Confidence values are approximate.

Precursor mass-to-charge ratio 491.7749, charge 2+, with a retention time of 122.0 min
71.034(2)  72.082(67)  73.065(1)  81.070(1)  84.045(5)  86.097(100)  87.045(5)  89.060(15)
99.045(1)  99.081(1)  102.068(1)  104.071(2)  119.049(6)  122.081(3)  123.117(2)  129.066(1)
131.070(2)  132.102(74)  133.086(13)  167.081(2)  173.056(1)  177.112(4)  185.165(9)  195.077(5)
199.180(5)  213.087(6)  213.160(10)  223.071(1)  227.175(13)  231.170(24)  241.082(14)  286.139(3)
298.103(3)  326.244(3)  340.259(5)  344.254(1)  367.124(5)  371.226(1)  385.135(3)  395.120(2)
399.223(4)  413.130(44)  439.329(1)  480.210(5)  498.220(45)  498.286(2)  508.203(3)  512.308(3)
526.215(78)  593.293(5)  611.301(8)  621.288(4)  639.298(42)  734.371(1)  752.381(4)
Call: [-17.0265]-QEGDIILVL, probability 99%
PTMs: cyclisation to pyroglutamate on the N-terminus
Elemental formula: C45H75N9O15
Explained intensity: 86%
Bonds covered: 7 of 8
Protein: Neutrophil cytosol factor 2 (NCF2, P19878)
Protein positions: 479-487
Organism: Homo sapiens
Precursor neutral mass: 981.535 Da
Stretches of unproven order: Q1-E2
Marked peaks:
* 132.102 = y1
* 231.170 = y2
* 344.254 = y3
* 241.082 = b2
* 298.103 = b3
* 413.130 = b4
* 526.215 = b5
* 639.298 = b6
* 752.381 = b7
* 213.160 = y2-H2O
* 326.244 = y3-H2O
* 439.329 = y4-H2O
* 223.071 = b2-H2O
* 395.120 = b4-H2O
* 508.203 = b5-H2O
* 621.288 = b6-H2O
* 734.371 = b7-H2O
* 84.045 = a1
* 213.087 = a2
* 385.135 = a4
* 498.220 = a5
* 611.301 = a6
* 173.056 = int. GD
* 199.180 = int. II-CO
* 227.175 = int. II
* 286.139 = int. GDI
* 340.259 = int. IIL
* 399.223 = int. GDII
* 72.082 = Imm-V
* 86.097 = Imm-L/I

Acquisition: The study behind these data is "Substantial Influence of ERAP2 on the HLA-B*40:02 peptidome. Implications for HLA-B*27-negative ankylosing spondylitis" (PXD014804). The sample material stems from Homo sapiens. Recorded for this sample: strain: HMy2.C1R transfected with HLA-B*40:02; material: B lymphoblastoid cells; extract: HLA class I-bound peptides (W6/32 immunoaffinity, acid elution). The peptides under study were measured in the absence of a protease digestion step. Recorded with HCD fragmentation (instrument: Q Exactive).